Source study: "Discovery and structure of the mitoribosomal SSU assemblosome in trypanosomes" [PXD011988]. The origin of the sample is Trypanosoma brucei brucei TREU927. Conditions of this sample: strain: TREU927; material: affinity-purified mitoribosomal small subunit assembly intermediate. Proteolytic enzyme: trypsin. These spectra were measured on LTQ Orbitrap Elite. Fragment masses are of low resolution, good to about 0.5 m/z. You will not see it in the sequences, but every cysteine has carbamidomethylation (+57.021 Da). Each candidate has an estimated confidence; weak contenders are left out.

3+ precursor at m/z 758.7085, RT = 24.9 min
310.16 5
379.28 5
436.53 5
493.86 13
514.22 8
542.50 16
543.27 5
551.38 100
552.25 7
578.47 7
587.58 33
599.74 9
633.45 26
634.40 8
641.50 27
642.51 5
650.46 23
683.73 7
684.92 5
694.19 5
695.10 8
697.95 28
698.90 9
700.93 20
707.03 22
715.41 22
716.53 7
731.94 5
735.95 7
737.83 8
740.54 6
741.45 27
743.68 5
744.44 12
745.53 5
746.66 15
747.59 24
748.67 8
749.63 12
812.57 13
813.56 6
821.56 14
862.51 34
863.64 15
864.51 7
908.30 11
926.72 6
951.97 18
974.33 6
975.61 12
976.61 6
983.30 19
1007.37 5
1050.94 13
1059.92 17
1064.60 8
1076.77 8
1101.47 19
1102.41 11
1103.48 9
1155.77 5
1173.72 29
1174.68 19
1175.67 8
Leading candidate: RYGHNENDDPTITQPLLYK
Certainty: 99%
PTMs: none
Matched intensity: 64%
Backbone bonds with an ion: 12 of 18
Source protein: oxoglutarate dehydrogenase (succinyl-transferring) (Tb11.01.1740, Q383T1)
Species: Trypanosoma brucei
Observed mass: 2273.104 Da
Peak annotations:
310.16 5 y2
379.28 5 b6^2
436.53 5 ?
493.86 13 b8^2
514.22 8 b4
542.50 16 ?
543.27 5 ?
551.38 100 b9^2
552.25 7 ?
578.47 7 y10-H2O^2
587.58 33 y10^2
599.74 9 b10^2
633.45 26 y5
634.40 8 y5 isotope
641.50 27 b11-H2O^2
642.51 5 ?
650.46 23 b11^2
683.73 7 ?
684.92 5 ?
694.19 5 ?
695.10 8 ?
697.95 28 b12-H2O^2
698.90 9 ?
700.93 20 ?
707.03 22 b12^2 or y18^3
715.41 22 ?
716.53 7 ?
731.94 5 ?
735.95 7 ?
737.83 8 ?
740.54 6 ?
741.45 27 ?
743.68 5 ?
744.44 12 y6-NH3
745.53 5 y6-NH3 isotope
746.66 15 ?
747.59 24 ?
748.67 8 ?
749.63 12 ?
812.57 13 b14-H2O^2
813.56 6 ?
821.56 14 b14^2
862.51 34 y7
863.64 15 y7 isotope
864.51 7 ?
908.30 11 ?
926.72 6 b16^2
951.97 18 ?
974.33 6 ?
975.61 12 y8
976.61 6 y8 isotope
983.30 19 b17^2
1007.37 5 ?
1050.94 13 ?
1059.92 17 y18^2
1064.60 8 b18^2
1076.77 8 y9
1101.47 19 b9
1102.41 11 b9 isotope
1103.48 9 ?
1155.77 5 y10-H2O
1173.72 29 y10
1174.68 19 y10 isotope
1175.67 8 ?